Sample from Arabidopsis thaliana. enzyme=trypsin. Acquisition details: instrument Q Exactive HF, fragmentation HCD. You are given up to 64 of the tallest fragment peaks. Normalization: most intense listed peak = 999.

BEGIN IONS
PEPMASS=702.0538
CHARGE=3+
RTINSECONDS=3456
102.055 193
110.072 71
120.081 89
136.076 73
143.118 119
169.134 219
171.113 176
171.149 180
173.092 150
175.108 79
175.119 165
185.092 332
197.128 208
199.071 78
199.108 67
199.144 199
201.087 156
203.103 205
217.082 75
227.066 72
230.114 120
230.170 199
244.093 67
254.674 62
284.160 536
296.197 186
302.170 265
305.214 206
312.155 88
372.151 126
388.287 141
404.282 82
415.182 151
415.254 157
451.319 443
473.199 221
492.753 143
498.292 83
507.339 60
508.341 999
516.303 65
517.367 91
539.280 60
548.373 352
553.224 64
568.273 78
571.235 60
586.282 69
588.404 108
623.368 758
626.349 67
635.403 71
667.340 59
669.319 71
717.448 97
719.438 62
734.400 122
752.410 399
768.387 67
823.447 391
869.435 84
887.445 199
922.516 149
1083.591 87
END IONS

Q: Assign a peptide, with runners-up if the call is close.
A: TTVITQGADPVVVAEDGK[+304.2071]
How sure: 99%

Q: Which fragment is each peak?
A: y2 = 508.341, y3 = 623.368, b3-H2O = 284.160, y1 = 451.319, y4 = 752.410, y5 = 823.447, b2-H2O = 185.092, b3 = 302.170, internal PV-CO = 169.134, internal PV = 197.128, intact tag = 305.214, b2 = 203.103, b9 = 887.445, internal VV = 199.144, immonium E = 102.055, internal PVV = 296.197, internal VV-CO = 171.149, internal VA = 171.113, b4 = 415.254, internal AE = 201.087, internal VAED = 415.182, internal AE-CO = 173.092, y6 = 922.516, internal QGAD = 372.151, y4-H2O = 734.400, internal TQ = 230.114, internal VA-CO = 143.118, internal DPV = 312.155, b9-H2O = 869.435, b5-H2O = 498.292, a2 = 175.108, internal GAD = 244.093, b6-H2O = 626.349, b5 = 516.303, y2(2+) = 254.674

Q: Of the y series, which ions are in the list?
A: y1, y2, y3, y4, y5 and y6.

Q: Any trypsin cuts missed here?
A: Missed cleavages: none.